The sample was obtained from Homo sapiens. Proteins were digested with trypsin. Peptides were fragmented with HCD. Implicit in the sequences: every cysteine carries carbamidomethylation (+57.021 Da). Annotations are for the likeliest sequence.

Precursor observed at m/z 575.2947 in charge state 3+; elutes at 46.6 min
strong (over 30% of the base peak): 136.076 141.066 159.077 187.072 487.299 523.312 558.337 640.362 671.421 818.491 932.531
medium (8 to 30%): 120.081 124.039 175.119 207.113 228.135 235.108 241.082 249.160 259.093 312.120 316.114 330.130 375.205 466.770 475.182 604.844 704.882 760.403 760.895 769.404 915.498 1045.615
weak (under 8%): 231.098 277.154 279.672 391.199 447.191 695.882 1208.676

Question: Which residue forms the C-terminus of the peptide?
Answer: Arginine [R].

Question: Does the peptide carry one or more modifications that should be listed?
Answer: No modification to report.

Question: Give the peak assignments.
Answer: 175.119 = y1+; 487.299 = y4+; 558.337 = y5+; 279.672 = y5++; 671.421 = y6+; 818.491 = y7+; 932.531 = y8+; 466.770 = y8++; 1045.615 = y9+; 523.312 = y9++; 1208.676 = y10+; 604.844 = y10++; 640.362 = y11++; 704.882 = y12++; 769.404 = y13++; 187.072 = b2+; 316.114 = b3+; 915.498 = y8-NH3+; 695.882 = y12-H2O++; 760.403 = y13-H2O++; 760.895 = y13-NH3++; 159.077 = a2+; 207.113 = internal AY-CO; 228.135 = internal LN; 231.098 = internal EE-CO; 235.108 = internal AY; 241.082 = internal EE-H2O; 249.160 = internal YL-CO; 259.093 = internal EE; 277.154 = internal YL; 312.120 = internal EEA-H2O; 330.130 = internal EEA; 375.205 = internal LNF; 391.199 = internal YLN; 120.081 = imm(F); 136.076 = imm(Y)

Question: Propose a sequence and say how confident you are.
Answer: GEEEAYLNFIAPSKR
Match probability: 99%

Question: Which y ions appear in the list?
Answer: y1, y4, y5, y6, y7, y8, y9, y10, y11, y12 and y13.

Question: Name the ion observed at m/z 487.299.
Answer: m/z 487.299 represents y4+, namely the last 4 residues (PSKR), charge 1+.

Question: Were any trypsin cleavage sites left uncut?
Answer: 1, C-terminal to K14.

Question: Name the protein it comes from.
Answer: Engulfment and cell motility protein 3 (ELMO3, Q96BJ8), residues 635 to 649.